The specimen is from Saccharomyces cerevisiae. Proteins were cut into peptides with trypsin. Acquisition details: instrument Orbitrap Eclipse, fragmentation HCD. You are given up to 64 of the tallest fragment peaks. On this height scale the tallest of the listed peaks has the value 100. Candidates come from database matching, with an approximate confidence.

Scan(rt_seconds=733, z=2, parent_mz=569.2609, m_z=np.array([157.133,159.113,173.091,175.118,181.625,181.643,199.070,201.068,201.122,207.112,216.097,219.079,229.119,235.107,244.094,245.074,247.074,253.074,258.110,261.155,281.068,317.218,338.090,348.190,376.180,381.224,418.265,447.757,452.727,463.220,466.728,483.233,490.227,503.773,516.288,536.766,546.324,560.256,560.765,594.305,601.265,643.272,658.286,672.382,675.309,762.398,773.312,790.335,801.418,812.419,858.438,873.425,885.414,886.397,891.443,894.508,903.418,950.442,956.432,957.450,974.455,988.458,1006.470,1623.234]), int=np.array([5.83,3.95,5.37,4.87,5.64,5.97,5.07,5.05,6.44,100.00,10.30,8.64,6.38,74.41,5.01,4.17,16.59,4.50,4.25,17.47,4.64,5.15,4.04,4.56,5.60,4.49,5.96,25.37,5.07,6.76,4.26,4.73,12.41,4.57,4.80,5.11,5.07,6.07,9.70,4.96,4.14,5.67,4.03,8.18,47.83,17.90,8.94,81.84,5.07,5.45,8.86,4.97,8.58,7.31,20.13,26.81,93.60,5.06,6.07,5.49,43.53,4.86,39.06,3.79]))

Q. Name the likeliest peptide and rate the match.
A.
  YALDGQNDNK (prob. 99%)

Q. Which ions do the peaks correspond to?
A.
- 201.12: internal LD-CO
- 207.11: a2
- 229.12: internal LD
- 235.11: b2
- 261.16: y2
- 348.19: b3
- 376.18: y3
- 463.22: b4
- 490.23: y4
- 560.26: p-H2O²⁺
- 601.27: y5-NH3
- 658.29: y6-NH3
- 675.31: y6
- 773.31: y7-NH3
- 790.34: y7
- 885.41: y8-H2O
- 886.40: y8-NH3
- 903.42: y8
- 956.43: y9-H2O
- 974.46: y9

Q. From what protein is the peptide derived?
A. Protein transport protein SEC39 (SEC39, Q12745), residues 683 to 692.